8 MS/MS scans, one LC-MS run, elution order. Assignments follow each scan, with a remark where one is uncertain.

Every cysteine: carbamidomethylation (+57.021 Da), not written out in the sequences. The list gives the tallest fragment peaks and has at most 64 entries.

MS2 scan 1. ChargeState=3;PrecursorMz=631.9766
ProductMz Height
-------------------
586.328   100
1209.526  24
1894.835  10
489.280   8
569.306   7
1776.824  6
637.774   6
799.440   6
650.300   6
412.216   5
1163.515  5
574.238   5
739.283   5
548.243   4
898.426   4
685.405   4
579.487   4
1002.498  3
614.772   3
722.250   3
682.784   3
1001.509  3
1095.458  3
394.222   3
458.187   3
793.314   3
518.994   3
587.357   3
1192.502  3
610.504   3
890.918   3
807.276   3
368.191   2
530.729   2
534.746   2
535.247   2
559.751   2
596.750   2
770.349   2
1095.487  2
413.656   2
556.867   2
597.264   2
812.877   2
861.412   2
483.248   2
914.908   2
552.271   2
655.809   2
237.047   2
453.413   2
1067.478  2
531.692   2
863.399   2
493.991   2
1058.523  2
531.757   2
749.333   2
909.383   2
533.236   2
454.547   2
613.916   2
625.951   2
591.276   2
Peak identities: 586.33 [y5]; 1209.53 [b12]; 489.28 [y4]; 569.31 [y5-17]; 1776.82 [y17-18]; 799.44 [y7]; 548.24 [b11^2]; 685.41 [y6]; 1001.51 [y9]; 1192.50 [b12-17]; 596.75 [b12-17^2]; 1095.49 [b11]; 812.88 [y15^2]; 1058.52 [y10]
Sequence: VGINNHNSGDSNVPSNLR, 90%

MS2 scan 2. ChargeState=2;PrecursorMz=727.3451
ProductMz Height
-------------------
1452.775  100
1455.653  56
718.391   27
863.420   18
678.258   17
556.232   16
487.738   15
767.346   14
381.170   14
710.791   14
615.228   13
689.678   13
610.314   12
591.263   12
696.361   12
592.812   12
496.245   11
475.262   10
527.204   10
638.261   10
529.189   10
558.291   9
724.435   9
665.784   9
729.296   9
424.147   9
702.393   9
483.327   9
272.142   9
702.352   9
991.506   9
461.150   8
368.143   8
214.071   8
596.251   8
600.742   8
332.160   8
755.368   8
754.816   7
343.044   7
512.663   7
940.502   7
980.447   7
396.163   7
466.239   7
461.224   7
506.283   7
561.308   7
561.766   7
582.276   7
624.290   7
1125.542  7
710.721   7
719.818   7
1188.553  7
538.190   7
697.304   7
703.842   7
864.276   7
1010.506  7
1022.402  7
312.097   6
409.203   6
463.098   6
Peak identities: 863.42 [y7]; 487.74 [y8-17^2]; 591.26 [b5]; 496.25 [y8^2]; 332.16 [b3]; 561.77 [y9^2]
Sequence: ISMMQQDNYPVK, 90%

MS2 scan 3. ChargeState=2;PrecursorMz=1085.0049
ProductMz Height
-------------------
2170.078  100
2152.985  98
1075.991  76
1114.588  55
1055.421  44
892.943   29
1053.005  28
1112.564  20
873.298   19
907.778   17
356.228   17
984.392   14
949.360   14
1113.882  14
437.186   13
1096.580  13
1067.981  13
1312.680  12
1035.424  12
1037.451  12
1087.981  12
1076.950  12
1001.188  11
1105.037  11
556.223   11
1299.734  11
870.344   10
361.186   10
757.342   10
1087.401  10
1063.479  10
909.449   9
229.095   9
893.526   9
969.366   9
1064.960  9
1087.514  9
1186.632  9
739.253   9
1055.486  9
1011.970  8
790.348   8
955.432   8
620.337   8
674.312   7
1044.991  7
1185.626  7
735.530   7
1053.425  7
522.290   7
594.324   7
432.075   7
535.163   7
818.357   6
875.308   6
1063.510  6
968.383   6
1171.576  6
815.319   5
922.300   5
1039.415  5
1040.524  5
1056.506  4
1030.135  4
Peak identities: 1075.99 [precursor-18^2]; 1114.59 [y10]; 1055.42 [b9]; 1053.01 [precursor-64^2]; 984.39 [b8]; 1096.58 [y10-18]; 870.34 [b7]; 1186.63 [y11+i]; 739.25 [b6-18]; 620.34 [y5]; 1185.63 [y11]; 594.32 [PPNSVV internal]
Sequence: FSM[+15.9949]M[+15.9949]NNLNAPPNSVVCLTK, 60%

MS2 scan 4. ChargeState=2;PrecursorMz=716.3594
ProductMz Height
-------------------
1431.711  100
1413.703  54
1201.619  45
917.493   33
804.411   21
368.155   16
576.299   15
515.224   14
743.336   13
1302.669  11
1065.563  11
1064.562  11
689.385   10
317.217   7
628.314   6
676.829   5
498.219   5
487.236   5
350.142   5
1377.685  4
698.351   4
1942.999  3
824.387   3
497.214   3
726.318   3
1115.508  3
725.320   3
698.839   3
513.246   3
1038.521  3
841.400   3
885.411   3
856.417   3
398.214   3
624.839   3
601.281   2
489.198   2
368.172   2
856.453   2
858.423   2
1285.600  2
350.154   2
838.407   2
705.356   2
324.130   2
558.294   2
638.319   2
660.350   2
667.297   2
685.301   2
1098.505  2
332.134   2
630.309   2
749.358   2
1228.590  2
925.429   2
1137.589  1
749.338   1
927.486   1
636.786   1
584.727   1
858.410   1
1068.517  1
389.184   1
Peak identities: 1431.71 [precursor]; 917.49 [y8]; 804.41 [y7]; 576.30 [y5]; 515.22 [b4]; 743.34 [b6]; 689.39 [y6]; 628.31 [b5]; 497.21 [b4-18]; 726.32 [b6-17]; 725.32 [b6-18]; 856.42 [b7]; 368.17 [b3-18]; 1285.60 [b11]; 838.41 [b7-18]; 558.29 [y5-18]
Sequence: NDRELDLTEAQK, 90%

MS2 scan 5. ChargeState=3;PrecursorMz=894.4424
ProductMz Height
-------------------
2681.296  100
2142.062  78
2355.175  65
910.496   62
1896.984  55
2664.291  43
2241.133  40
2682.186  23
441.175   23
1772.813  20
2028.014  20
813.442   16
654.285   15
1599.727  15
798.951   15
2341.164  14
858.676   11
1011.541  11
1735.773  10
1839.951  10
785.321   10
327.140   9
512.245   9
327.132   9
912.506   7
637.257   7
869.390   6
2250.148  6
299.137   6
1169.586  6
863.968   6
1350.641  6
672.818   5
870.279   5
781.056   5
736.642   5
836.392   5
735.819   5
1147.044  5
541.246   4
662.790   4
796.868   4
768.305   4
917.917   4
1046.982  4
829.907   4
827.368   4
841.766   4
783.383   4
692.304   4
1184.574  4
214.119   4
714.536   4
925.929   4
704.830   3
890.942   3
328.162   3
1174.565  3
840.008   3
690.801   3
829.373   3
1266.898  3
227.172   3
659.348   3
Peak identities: 2681.30 [precursor]; 2142.06 [y20]; 2355.18 [y22]; 910.50 [y9]; 1896.98 [y18]; 2241.13 [y21]; 441.18 [b3]; 2028.01 [y19]; 813.44 [y8]; 654.29 [b5]; 1599.73 [b13]; 1011.54 [y10]; 1839.95 [y17]; 785.32 [b6]; 327.13 [b2]; 637.26 [b5-17]; 299.14 [a2]; 1169.59 [y22-17^2]; 1147.04 [b21-17^2]; 768.31 [b6-17]; 827.37 [b14-17^2]; 214.12 [NV internal]; 925.93 [b16-18^2]; 328.16 [NVN internal]
Sequence: YYNVNMGDERPFIATPPVSSAPQK, 90%

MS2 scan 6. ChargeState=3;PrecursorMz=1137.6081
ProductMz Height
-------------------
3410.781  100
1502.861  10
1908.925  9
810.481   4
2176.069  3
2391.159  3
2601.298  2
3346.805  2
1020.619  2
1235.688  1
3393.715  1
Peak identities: 3410.78 [precursor]; 1502.86 [y15]; 1908.93 [b18]; 810.48 [y7]; 2176.07 [b21]; 2391.16 [b24]; 2601.30 [b26]; 1020.62 [y9]; 1235.69 [y12]
Sequence: HYAHPIAM[+15.9949]DSLLTSQGGLPGISGAPLPPIQTVR, 60%

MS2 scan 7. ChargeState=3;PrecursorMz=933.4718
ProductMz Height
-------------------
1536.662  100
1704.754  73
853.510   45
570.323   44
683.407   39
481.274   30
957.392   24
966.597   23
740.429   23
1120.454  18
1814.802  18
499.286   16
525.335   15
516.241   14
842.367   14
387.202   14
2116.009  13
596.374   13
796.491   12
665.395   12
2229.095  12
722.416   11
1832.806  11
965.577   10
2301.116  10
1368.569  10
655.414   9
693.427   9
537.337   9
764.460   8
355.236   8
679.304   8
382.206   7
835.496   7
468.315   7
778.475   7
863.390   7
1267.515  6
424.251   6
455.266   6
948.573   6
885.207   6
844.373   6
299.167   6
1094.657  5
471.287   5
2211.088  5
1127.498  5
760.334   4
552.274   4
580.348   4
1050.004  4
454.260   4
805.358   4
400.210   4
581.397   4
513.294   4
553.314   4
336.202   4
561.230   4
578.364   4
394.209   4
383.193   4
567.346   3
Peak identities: 1536.66 [y12]; 1704.75 [y14]; 853.51 [b9]; 570.32 [b6]; 683.41 [b7]; 481.27 [b5-18]; 957.39 [y7]; 966.60 [b10]; 740.43 [b8]; 1120.45 [y8]; 1814.80 [y15-18]; 499.29 [b5]; 516.24 [y4]; 842.37 [y6]; 387.20 [y3]; 2116.01 [y18]; 665.40 [b7-18]; 2229.10 [y19]; 722.42 [b8-18]; 1832.81 [y15]; 1368.57 [y10]; 655.41 [a7]; 355.24 [LLQ internal]; 679.30 [y5]; 382.21 [b4-18]; 835.50 [b9-18]; 1267.52 [y9]; 844.37 [y14-17^2]; 299.17 [b3]; 1094.66 [b11]; 2211.09 [y19-18]; 394.21 [QPAP internal]; 383.19 [b4-17]
Sequence: AVQTVAIGLLQPAPATFYDYYEPDR, 99%

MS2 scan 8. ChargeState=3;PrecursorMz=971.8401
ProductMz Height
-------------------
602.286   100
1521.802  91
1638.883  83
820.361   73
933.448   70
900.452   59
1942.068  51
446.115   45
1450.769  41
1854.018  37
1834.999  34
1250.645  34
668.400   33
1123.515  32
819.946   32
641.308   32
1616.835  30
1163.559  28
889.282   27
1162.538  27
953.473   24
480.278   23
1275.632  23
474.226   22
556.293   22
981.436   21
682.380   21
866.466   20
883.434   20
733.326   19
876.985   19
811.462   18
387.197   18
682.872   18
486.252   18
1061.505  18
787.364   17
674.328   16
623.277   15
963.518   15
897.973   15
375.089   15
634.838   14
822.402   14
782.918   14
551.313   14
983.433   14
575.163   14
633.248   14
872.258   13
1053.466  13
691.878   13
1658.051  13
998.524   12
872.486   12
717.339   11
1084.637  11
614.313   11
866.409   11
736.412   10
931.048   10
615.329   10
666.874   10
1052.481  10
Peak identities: 602.29 [y6]; 1521.80 [b15-18]; 1638.88 [b16]; 820.36 [y8]; 933.45 [y9]; 900.45 [b8]; 1450.77 [b14-18]; 1835.00 [b18-18]; 1250.65 [b12-18]; 1162.54 [y11]; 953.47 [b9-18]; 1275.63 [y12]; 474.23 [y4]; 883.43 [b8-17]; 733.33 [y7]; 387.20 [y3]; 1061.51 [y10]; 787.36 [b7]; 623.28 [b6-17]; 963.52 [y19-17^2]; 998.52 [y20-18^2]
Sequence: NPNTNVFLAPISISAVLTQLSMGASPDR, 90%

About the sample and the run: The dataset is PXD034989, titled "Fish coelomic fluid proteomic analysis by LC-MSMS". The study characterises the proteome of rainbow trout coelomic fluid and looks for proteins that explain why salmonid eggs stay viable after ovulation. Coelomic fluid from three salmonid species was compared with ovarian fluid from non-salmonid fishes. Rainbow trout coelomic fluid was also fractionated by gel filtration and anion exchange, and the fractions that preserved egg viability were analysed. Protein cleavage by trypsin. Which instrument? timsTOF Pro.